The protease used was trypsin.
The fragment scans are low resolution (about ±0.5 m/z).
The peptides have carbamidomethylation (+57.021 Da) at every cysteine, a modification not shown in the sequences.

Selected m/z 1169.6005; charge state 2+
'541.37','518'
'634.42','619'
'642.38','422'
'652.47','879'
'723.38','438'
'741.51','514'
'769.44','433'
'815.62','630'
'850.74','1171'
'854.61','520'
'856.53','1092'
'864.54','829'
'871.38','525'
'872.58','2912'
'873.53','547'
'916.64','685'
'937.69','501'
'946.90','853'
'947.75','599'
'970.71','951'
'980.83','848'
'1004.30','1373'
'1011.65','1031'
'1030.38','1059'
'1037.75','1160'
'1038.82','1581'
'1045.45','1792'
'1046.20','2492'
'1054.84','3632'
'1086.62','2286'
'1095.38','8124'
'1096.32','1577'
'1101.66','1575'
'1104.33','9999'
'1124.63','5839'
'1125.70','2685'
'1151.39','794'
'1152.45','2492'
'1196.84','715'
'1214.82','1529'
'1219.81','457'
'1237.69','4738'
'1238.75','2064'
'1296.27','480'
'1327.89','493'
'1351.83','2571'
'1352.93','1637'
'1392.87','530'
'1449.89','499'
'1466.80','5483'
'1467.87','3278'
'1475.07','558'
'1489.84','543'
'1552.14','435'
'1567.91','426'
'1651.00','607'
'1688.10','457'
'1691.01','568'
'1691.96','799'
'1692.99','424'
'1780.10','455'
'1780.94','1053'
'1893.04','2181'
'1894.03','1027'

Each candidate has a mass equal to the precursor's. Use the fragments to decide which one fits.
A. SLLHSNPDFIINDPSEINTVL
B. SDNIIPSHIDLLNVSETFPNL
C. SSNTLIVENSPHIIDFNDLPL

The answer is A.

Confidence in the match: secure, 99%
Peak annotations:
mz,ion
541.37,y5-H2O
634.42,b6-H2O
652.47,b6
854.61,y8-H2O
864.54,b8
872.58,y8
873.53,y8 isotope
1004.30,b18++ or y18-H2O++
1011.65,b9
1054.84,b19++
1095.38,b20-H2O++
1101.66,y10
1104.33,b20++
1124.63,b10
1125.70,b10 isotope
1196.84,y11-H2O
1214.82,y11
1219.81,b11-H2O
1237.69,b11
1238.75,b11 isotope
1327.89,y12
1351.83,b12
1352.93,b12 isotope
1449.89,b13-NH3
1466.80,b13
1467.87,b13 isotope
1651.00,b15
1780.10,b16
1893.04,b17
1894.03,b17 isotope